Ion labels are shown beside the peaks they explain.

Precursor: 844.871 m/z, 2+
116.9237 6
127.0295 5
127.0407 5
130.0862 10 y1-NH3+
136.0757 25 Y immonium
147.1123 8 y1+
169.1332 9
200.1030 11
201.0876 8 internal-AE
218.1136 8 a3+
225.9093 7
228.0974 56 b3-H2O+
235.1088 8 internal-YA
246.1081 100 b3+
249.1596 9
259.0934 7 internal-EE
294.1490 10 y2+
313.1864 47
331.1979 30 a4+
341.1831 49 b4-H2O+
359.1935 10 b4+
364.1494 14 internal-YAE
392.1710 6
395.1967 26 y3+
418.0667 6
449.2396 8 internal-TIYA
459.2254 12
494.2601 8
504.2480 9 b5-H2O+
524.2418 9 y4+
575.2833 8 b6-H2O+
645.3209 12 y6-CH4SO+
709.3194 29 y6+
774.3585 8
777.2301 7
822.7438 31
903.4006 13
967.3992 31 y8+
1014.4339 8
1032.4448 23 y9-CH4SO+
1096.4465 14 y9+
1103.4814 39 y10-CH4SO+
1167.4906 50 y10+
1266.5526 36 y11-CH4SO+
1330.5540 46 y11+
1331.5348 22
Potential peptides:
1. SGTIYAEEEGQETM(+15.99)K [99%]
PTMs: oxidation on M14
Backbone bonds with an ion: 10 of 14
Taxon: Homo sapiens
Neutral mass: 1687.727 Da
Order not shown by the fragments: S1-T3, G10-Q11

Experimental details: Sample species: Homo sapiens. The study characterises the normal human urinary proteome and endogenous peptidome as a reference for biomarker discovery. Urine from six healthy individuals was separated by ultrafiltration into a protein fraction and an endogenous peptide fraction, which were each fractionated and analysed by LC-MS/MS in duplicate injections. Recorded for this sample: material: urine; clinical group: healthy; extract: protein fraction (ultrafiltration retentate, digested); fraction: fraction 3-5; method: LC-MS/MS, Q Exactive. Peptides were fragmented with HCD.